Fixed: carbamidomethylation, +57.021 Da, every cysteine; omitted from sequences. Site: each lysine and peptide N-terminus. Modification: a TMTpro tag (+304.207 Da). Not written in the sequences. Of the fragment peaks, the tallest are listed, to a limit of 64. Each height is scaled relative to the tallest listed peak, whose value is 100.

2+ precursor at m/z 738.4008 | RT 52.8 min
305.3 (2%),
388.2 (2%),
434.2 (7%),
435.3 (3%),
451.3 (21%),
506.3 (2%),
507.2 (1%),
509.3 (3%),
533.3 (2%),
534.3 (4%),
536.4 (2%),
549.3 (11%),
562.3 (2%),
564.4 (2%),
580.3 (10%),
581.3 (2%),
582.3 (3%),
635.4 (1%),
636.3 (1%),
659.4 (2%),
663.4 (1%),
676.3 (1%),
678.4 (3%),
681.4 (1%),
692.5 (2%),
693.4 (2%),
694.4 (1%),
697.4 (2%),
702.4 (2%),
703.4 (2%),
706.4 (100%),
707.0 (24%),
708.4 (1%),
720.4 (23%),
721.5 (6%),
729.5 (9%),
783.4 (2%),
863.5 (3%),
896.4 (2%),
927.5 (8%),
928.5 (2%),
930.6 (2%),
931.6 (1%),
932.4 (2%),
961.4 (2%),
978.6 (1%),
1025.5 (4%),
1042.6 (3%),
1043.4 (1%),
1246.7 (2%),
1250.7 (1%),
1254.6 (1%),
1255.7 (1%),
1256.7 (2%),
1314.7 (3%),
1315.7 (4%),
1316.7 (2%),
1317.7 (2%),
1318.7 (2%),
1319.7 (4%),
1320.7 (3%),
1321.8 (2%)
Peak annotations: 451.3 y1, 580.3 y2, 693.4 y3, 927.5 y5, 1042.6 y6, 549.3 b2, 729.5 precursor-H2O^2, 581.3 y2 iso1, 694.4 y3 iso1, 928.5 y5 iso1
Assignment: EDSM(ox)IEK (0.99)
Modified residues: oxidation on M4
Molecular formula: C50[13C]14H108N10[15N]4O22S
Calculated mass: 1474.7834 Da
Error: +2.4 ppm
Share of listed intensity explained: 21%
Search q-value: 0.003
Protein match: Mitochondrial proton/calcium exchanger protein (Letm1, Q5XIN6)
Residues: 115-121
Organism: Rattus norvegicus
Measured neutral mass: 1474.787 Da

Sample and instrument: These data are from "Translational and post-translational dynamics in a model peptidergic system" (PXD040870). The sample comes from Rattus norvegicus. Sample conditions: strain: Sprague Dawley; material: supraoptic nucleus (neuronal cell bodies); group: treatments mixed within TMT plex: control and 48 h water deprivation; fraction: 12. Cleaved with trypsin. Fragmentation: CID; instrument: Orbitrap Fusion Lumos. The fragment scans are low resolution (about ±0.5 m/z).